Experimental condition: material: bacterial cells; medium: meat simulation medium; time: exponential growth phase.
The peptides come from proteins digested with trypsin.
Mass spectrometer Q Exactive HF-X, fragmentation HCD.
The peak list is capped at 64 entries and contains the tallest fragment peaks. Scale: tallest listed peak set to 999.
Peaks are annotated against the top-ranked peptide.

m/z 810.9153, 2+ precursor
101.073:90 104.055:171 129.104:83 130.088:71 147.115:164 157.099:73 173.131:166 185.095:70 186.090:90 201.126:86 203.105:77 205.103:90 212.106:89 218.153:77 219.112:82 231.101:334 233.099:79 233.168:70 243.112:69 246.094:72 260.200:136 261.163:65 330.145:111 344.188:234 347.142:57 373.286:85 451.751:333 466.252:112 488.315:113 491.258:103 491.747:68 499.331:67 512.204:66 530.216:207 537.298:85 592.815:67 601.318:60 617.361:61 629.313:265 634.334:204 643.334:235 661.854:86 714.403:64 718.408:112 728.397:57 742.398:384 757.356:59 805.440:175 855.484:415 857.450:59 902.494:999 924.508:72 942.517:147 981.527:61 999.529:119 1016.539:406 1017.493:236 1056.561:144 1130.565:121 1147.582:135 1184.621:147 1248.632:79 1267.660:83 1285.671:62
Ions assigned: 129.10 -> y1-H2O | 130.09 -> y1-NH3 | 147.12 -> y1 | 201.13 -> y2-NH3 | 203.11 -> a2 | 218.15 -> y2 | 231.10 -> b2 | 344.19 -> b3 | 491.26 -> b4 | 499.33 -> y5 | 857.45 -> y8 | 1130.57 -> y10
Matches:
* TELFIC(+57.02)EDNPAIAK	secure, 99%
Mods: carbamidomethylation on C6; Molecular formula: C71H113N17O24S; Share of listed intensity explained: 16%; Bond coverage: 7 of 13; Observed mass: 1619.816 Da; Stretches of unproven order: T1-E2, I5-C6, E7-N9, P10-I12
Probable second peptide in the scan: SLGAHYIISGGQTMNPSTEDILK, 3+, precursor 811.42. Ions: 260.20 -> y2 | 373.29 -> y3 | 488.32 -> y4 | 617.36 -> y5 | 629.31 -> b6 | 718.41 -> y6 | 742.40 -> b7 | 805.44 -> y7 | 855.48 -> b8 | 902.49 -> y8 | 942.52 -> b9 | 1016.54 -> y9 | 1056.56 -> b11 | 1147.58 -> y10 | 1184.62 -> b12 | 1248.63 -> y11 | 1285.67 -> b13